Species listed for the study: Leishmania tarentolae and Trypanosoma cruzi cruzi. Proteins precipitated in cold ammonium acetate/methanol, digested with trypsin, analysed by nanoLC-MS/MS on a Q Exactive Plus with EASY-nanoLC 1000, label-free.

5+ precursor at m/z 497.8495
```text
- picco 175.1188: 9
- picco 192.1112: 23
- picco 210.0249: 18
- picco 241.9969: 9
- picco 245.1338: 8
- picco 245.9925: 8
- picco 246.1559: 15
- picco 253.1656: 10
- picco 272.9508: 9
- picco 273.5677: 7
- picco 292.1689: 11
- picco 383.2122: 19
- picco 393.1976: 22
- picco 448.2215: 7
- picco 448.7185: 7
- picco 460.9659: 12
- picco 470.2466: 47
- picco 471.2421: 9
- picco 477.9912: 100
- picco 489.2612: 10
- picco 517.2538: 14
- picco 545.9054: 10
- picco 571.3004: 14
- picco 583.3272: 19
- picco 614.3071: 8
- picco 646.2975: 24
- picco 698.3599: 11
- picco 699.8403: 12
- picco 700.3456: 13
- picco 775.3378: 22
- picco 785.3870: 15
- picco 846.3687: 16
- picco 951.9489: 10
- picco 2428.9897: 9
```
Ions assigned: y_1+ +R = 175.12, y_2+ +A = 246.16, y_3+ +H = 383.21, y_3++ = 192.11, y_4+ +S = 470.25, y_5+ +L = 583.33, y_5++ = 292.17, y_6+ +D = 698.36, y_7+ +S = 785.39, y_7++ = 393.20, y_13++ = 699.84, b_4+ = 517.25, b_5+ +E = 646.30, b_6+ +E = 775.34, b_7+ +A = 846.37, b_17++ = 951.95, y_8-H2O++ = 448.22, y_8-NH3++ = 448.72, b_2-NH3+ = 253.17, a_4+ = 489.26, y_4+ 13C = 471.24, y_13++ 13C = 700.35
Sequences that fit:
1) LRC[+57.0215]SEEALKKANDGQSDLSHAR (almost certain)
Molecular formula: C100H169N35O37S
Monoisotopic mass: 2484.2139 Da
Precursor error: -1.1 ppm
Cleavages seen: 12 of 21
Measured neutral mass: 2484.211 Da